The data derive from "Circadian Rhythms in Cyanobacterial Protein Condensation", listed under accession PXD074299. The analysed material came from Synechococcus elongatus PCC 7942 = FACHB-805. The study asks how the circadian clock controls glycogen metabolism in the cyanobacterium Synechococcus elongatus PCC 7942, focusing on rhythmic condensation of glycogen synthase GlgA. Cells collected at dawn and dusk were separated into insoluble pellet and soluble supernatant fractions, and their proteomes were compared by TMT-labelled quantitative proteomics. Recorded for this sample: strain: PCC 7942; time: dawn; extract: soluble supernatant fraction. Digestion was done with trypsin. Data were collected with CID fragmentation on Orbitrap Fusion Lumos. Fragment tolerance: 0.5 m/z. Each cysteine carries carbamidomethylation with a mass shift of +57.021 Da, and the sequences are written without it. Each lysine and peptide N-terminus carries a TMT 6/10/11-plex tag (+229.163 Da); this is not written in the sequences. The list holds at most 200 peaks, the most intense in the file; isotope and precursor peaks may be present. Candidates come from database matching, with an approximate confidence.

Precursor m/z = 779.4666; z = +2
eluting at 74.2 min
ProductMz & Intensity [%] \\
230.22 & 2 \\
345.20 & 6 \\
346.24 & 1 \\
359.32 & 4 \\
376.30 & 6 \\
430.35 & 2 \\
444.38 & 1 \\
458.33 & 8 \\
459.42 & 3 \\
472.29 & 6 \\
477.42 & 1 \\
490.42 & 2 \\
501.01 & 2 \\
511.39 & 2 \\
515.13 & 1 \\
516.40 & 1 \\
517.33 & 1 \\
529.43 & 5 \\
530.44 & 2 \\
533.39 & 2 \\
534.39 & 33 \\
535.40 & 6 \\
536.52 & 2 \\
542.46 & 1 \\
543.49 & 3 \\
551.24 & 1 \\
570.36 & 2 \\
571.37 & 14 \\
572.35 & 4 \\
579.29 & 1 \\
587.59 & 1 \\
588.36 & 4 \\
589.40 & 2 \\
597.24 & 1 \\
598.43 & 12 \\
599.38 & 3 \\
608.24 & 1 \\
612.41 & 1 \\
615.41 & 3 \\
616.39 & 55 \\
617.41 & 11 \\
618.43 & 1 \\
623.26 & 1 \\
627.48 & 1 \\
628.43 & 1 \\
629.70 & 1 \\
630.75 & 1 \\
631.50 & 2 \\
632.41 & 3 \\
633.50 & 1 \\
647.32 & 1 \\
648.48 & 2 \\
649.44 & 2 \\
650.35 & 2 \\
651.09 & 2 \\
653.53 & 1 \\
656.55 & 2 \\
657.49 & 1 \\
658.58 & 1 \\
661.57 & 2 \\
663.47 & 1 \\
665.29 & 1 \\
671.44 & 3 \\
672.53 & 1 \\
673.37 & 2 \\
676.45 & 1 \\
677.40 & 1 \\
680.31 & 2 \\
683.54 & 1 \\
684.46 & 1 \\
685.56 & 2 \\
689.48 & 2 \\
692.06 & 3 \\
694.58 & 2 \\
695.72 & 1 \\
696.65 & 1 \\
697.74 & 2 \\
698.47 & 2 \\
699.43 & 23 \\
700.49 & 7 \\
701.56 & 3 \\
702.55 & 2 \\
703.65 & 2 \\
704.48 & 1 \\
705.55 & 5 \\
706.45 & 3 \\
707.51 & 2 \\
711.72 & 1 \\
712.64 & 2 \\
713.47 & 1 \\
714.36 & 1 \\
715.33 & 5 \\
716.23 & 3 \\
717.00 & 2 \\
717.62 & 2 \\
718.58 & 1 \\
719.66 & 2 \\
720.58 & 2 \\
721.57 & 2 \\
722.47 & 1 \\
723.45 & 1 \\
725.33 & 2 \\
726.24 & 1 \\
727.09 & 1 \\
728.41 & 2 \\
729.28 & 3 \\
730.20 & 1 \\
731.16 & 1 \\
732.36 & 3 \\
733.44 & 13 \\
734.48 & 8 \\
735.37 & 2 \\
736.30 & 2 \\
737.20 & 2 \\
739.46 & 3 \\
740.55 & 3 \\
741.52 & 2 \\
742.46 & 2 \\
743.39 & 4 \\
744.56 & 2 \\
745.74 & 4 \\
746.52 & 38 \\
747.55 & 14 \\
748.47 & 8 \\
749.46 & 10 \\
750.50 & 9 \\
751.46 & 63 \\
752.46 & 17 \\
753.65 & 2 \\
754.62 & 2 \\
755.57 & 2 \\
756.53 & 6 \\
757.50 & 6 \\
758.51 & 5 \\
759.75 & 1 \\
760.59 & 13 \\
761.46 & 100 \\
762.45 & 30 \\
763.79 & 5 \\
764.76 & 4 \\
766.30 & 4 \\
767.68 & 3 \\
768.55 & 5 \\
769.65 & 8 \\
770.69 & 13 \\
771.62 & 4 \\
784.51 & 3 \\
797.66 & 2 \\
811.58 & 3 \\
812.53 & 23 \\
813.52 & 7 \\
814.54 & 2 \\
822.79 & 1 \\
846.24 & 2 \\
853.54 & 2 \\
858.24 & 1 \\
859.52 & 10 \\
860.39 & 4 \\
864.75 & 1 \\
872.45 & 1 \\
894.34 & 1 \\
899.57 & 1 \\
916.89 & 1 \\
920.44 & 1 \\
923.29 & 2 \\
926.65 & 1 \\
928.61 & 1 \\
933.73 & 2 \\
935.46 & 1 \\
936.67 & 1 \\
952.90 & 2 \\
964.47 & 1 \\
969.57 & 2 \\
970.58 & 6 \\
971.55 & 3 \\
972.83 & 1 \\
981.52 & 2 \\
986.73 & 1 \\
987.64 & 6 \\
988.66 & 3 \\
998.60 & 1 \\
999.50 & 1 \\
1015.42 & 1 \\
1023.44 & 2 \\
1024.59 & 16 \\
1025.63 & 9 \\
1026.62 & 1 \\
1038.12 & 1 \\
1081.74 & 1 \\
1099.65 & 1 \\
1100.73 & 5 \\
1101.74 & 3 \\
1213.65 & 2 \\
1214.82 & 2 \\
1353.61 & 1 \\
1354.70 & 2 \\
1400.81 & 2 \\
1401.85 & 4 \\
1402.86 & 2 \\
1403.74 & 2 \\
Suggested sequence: DLIQLPDGTK [firm]
Modifications: only the fixed ones | Molecular formula: C64[13C]8H122N14[15N]2O21 | Precursor error: +0.4 ppm | Explained intensity: 31% | Bond coverage: 7 of 9 | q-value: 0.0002 | Protein match: LabA-like protein LalA (lalA, Q31P46) | Protein positions: 92-101 | Taxon: Synechococcus elongatus
What each peak is: y5 at 746.52, y3 at 534.39, b4 at 699.43, b5 at 812.53, b7 at 1024.59, b3 at 571.37, y5 iso1 at 747.55, prec-H2O^2 at 770.69, y9-H2O^2 at 598.43, y6 at 859.52, b7 iso1 at 1025.63, b2 at 458.33, b4 iso1 at 700.49, b5 iso1 at 813.52, y7-NH3 at 970.58, b1 at 345.20, y7 at 987.64, y1 at 376.30, y3 iso1 at 535.40, y8 at 1100.73, y1-NH3 at 359.32, b3 iso1 at 572.35, y6 iso1 at 860.39, y7 iso1 at 988.66, y4-NH3 at 632.41, a4 at 671.44, y8 iso1 at 1101.74, a5 at 784.51, y7-NH3 iso1 at 971.55, y5-H2O at 728.41, y7-H2O at 969.57, y4-NH3 iso1 at 633.50